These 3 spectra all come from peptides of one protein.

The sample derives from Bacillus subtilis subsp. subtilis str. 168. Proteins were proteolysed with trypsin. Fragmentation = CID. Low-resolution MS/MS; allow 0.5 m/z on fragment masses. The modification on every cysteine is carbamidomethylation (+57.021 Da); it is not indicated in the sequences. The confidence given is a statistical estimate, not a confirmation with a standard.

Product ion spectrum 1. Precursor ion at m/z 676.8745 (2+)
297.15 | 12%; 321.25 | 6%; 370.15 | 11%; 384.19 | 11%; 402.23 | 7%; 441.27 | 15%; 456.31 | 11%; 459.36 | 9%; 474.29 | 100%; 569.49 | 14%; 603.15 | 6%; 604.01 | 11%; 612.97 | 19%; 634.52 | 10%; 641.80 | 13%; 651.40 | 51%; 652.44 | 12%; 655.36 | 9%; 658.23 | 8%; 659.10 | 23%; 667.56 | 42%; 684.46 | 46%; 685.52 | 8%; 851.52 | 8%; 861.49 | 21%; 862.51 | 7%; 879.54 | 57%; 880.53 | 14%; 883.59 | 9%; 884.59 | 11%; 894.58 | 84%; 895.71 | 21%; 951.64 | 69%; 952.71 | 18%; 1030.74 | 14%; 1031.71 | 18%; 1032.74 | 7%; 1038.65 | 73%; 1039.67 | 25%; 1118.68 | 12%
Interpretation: GASVSGPIPLPTEK [99%]
Explained peaks:
297.15 | 12% (b4-H2O+); 321.25 | 6% (?); 370.15 | 11% (?); 384.19 | 11% (b5-H2O+); 402.23 | 7% (b5+); 441.27 | 15% (b6-H2O+); 456.31 | 11% (y4-H2O+); 459.36 | 9% (b6+); 474.29 | 100% (y4+); 569.49 | 14% (y11++); 603.15 | 6% (?); 604.01 | 11% (?); 612.97 | 19% (y12++); 634.52 | 10% (?); 641.80 | 13% (?); 651.40 | 51% (b8-H2O+); 652.44 | 12% (b8-H2O+ isotope); 655.36 | 9% (?); 658.23 | 8% (?); 659.10 | 23% (?); 667.56 | 42% (?); 684.46 | 46% (y6+); 685.52 | 8% (y6+ isotope); 851.52 | 8% (a10+); 861.49 | 21% (b10-H2O+); 862.51 | 7% (?); 879.54 | 57% (b10+); 880.53 | 14% (b10+ isotope); 883.59 | 9% (?); 884.59 | 11% (?); 894.58 | 84% (y8+); 895.71 | 21% (y8+ isotope); 951.64 | 69% (y9+); 952.71 | 18% (y9+ isotope); 1030.74 | 14% (?); 1031.71 | 18% (?); 1032.74 | 7% (?); 1038.65 | 73% (y10+); 1039.67 | 25% (y10+ isotope); 1118.68 | 12% (?)

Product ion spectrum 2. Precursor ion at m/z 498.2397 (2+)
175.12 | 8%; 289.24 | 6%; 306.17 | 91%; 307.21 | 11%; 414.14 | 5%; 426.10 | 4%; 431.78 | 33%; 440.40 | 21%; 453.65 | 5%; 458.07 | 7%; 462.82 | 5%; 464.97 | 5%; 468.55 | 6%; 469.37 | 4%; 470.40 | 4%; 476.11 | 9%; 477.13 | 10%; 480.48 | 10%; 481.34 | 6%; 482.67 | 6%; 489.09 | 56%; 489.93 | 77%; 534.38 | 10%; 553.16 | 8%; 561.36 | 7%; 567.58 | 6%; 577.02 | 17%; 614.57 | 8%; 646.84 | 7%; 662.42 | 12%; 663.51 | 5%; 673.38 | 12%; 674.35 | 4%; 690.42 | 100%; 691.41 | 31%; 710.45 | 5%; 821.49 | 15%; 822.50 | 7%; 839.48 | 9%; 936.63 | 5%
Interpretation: REQFEMR [99%]
Explained peaks:
175.12 | 8% (y1+); 289.24 | 6% (y2-NH3+); 306.17 | 91% (y2+); 307.21 | 11% (?); 414.14 | 5% (b3+); 426.10 | 4% (?); 431.78 | 33% (?); 440.40 | 21% (?); 453.65 | 5% (?); 458.07 | 7% (?); 462.82 | 5% (?); 464.97 | 5% (?); 468.55 | 6% (?); 469.37 | 4% (?); 470.40 | 4% (?); 476.11 | 9% (?); 477.13 | 10% (?); 480.48 | 10% (?); 481.34 | 6% (?); 482.67 | 6% (?); 489.09 | 56% (precursor-H2O++); 489.93 | 77% (?); 534.38 | 10% (?); 553.16 | 8% (?); 561.36 | 7% (b4+); 567.58 | 6% (?); 577.02 | 17% (?); 614.57 | 8% (?); 646.84 | 7% (?); 662.42 | 12% (a5+); 663.51 | 5% (?); 673.38 | 12% (b5-NH3+); 674.35 | 4% (b5-NH3+ isotope); 690.42 | 100% (b5+); 691.41 | 31% (b5+ isotope); 710.45 | 5% (y5+); 821.49 | 15% (b6+); 822.50 | 7% (?); 839.48 | 9% (y6+); 936.63 | 5% (?)

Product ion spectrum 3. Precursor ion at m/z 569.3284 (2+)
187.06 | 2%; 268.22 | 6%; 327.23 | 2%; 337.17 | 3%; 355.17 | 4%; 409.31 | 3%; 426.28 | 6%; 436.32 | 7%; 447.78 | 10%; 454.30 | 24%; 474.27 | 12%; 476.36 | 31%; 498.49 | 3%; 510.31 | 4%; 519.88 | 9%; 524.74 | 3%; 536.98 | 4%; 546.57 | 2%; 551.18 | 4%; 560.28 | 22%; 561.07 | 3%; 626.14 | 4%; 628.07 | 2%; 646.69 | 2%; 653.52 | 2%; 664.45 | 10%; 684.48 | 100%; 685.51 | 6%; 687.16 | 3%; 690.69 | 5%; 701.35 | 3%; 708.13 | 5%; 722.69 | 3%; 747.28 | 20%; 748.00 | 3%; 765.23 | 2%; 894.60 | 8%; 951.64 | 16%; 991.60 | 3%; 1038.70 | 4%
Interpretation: VSGPIPLPTEK [99%]
Explained peaks:
187.06 | 2% (b2+); 268.22 | 6% (?); 327.23 | 2% (?); 337.17 | 3% (?); 355.17 | 4% (?); 409.31 | 3% (?); 426.28 | 6% (a5+); 436.32 | 7% (b5-H2O+); 447.78 | 10% (y8++); 454.30 | 24% (b5+); 474.27 | 12% (y4+); 476.36 | 31% (y9++); 498.49 | 3% (?); 510.31 | 4% (?); 519.88 | 9% (y10++); 524.74 | 3% (?); 536.98 | 4% (?); 546.57 | 2% (?); 551.18 | 4% (?); 560.28 | 22% (precursor-H2O++); 561.07 | 3% (?); 626.14 | 4% (?); 628.07 | 2% (?); 646.69 | 2% (?); 653.52 | 2% (?); 664.45 | 10% (b7+); 684.48 | 100% (y6+); 685.51 | 6% (y6+ isotope); 687.16 | 3% (?); 690.69 | 5% (?); 701.35 | 3% (?); 708.13 | 5% (?); 722.69 | 3% (?); 747.28 | 20% (?); 748.00 | 3% (?); 765.23 | 2% (?); 894.60 | 8% (y8+); 951.64 | 16% (y9+); 991.60 | 3% (b10+); 1038.70 | 4% (y10+)

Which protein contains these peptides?
Small ribosomal subunit protein uS10 (rpsJ, P21471).

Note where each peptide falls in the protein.
GASVSGPIPLPTEK (33-46), VSGPIPLPTEK (36-46), REQFEMR (62-68).

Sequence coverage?
Out of 102 residues, 21; that is 21%.